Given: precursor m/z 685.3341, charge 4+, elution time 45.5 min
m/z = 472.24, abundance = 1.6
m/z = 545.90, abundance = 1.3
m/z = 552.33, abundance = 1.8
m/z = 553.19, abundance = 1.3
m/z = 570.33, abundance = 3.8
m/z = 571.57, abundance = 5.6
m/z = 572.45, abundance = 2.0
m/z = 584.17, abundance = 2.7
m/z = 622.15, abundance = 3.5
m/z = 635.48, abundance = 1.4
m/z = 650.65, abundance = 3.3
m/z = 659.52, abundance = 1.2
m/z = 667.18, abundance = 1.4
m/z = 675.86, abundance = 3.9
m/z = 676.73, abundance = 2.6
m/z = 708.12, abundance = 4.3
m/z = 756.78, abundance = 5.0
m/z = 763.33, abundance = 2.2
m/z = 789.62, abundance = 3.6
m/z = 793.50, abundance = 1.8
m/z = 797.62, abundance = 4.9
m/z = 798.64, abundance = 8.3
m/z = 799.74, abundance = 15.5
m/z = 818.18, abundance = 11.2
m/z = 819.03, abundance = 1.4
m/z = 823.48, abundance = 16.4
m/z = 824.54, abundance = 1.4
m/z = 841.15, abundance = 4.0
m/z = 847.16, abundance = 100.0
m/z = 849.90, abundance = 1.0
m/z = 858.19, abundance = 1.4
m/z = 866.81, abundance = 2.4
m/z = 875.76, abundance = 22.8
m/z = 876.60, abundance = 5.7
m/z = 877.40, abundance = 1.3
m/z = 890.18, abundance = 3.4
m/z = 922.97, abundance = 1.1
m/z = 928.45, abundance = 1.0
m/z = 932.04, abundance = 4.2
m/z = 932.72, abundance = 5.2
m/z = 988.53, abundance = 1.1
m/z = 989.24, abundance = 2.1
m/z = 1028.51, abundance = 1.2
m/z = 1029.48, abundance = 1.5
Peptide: AEAAEYQIIDGYDENNM(ox)PIKRPGK 0.98
Elemental formula: C118H184N32O41S
Monoisotopic mass: 2737.3017 Da
Matched intensity: 66%
Bonds covered: 9 of 23
Neutral mass: 2737.307 Da
Stretches of unproven order: A1-E2, E5-Q7, D13-K24
Peak annotations:
* 708.12 = y12++
* 789.62 = y13++ +Y
* 818.18 = y14++ +G
* 875.76 = y15++ +D
* 932.04 = y16++ +I
* 799.74 = y20+++
* 823.48 = y21+++ +A
* 847.16 = y22+++ +A
* 763.33 = b7

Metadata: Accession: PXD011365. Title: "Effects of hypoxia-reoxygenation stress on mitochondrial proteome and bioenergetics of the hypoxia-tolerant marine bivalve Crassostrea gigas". Derived from Magallana gigas. Conditions of this sample: material: gill mitochondria. The peptides come from proteins digested with trypsin. Fragmentation technique: CID. The fragment scans are low resolution (about ±0.5 m/z).